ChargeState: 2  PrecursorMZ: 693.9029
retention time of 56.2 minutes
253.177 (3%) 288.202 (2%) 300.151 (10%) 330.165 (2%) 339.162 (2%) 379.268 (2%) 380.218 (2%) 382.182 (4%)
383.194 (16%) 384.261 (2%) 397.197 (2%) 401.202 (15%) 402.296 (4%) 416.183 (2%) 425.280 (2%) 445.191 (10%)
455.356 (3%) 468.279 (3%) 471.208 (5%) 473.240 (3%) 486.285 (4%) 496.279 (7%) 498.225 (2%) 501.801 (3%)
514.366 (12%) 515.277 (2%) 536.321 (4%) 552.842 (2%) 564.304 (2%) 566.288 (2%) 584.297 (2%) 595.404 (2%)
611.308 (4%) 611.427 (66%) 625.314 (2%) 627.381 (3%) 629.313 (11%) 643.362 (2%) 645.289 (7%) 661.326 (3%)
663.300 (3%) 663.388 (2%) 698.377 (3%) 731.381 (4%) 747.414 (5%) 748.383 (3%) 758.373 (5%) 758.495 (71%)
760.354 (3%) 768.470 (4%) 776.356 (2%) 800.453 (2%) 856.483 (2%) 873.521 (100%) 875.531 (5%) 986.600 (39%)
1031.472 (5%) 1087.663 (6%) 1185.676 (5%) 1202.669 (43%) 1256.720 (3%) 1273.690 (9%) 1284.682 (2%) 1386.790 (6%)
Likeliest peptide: LADTLDFPLLIR
Est. probability: 0.99
Modifications: none | Chemical formula: C65H107N15O18 | Calculated mass: 1385.7919 Da | Intensity explained: 77% | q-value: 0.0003 | Source protein: Carbamoyl-phosphate synthase large subunit (SAMN05444388_10380, A0A1M7DXS4) | Position in protein: 713-724 | Order not fixed by the main ion series: I11-R12
Annotation: 288.202 [y2] | 300.151 [b3] | 330.165 [DTL internal] | 383.194 [b4-H2O] | 384.261 [y3-NH3] | 401.202 [b4] | 445.191 [DTLD internal] | 473.240 [LDFP internal] | 496.279 [b5-H2O] | 514.366 [y4] | 611.308 [b6-H2O] | 611.427 [y5] | 629.313 [b6] | 758.373 [b7-H2O] | 758.495 [y6] | 856.483 [y7-NH3] | 873.521 [y7] | 986.600 [y8] | 1087.663 [y9] | 1202.669 [y10] | 1273.690 [y11] | 1386.790 [parent]

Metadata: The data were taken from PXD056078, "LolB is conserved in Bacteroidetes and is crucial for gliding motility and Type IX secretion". The sample was obtained from Flavobacterium johnsoniae. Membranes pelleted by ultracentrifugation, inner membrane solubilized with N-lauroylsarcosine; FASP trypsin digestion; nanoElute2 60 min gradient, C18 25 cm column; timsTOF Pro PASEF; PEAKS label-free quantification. The proteins were cleaved with trypsin. The data come from timsTOF Pro.